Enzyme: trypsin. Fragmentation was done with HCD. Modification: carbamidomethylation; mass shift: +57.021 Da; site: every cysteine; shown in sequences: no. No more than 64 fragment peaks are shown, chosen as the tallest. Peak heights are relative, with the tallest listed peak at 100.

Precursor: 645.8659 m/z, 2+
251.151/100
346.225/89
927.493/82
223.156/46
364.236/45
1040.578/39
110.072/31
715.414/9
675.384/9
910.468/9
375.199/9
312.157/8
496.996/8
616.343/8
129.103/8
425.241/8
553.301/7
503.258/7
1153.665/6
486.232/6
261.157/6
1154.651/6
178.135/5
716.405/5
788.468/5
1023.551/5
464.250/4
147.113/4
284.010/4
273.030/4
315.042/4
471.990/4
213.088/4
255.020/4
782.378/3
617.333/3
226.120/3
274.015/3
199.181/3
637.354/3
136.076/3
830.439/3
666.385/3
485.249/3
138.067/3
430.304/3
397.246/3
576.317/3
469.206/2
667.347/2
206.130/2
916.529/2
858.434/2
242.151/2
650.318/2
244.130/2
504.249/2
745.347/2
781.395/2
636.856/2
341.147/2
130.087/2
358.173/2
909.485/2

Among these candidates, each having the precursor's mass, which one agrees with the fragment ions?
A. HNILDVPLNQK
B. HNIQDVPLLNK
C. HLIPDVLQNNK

HLIPDVLQNNK (C). Matched b and y ions stand at 2 for A, 3 for B and 17 for C.

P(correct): 99%
Marked peaks: imm H at 110.072, y_1-H2O at 129.103, y_1-NH3 at 130.087, y_1 at 147.113, int. PD at 213.088, a_2 at 223.156, int. LQ at 242.151, y_2-NH3 at 244.130, b_2 at 251.151, y_2 at 261.157, int. PDV at 312.157, b_3-H2O at 346.225, y_3-NH3 at 358.173, b_3 at 364.236, y_3 at 375.199, int. IPDV at 425.241, y_8^2+ at 464.250, y_4-H2O at 485.249, y_4-NH3 at 486.232, y_4 at 503.258, int. PDVLQ at 553.301, b_5 at 576.317, y_5 at 616.343, parent-H2O^2+ at 636.856, parent-NH3^2+ at 637.354, int. PDVLQN at 667.347, b_6 at 675.384, y_6 at 715.414, b_7 at 788.468, y_7 at 830.439, y_8-H2O at 909.485, y_8-NH3 at 910.468, b_8 at 916.529, y_8 at 927.493, y_9-NH3 at 1023.551, y_9 at 1040.578, y_10 at 1153.665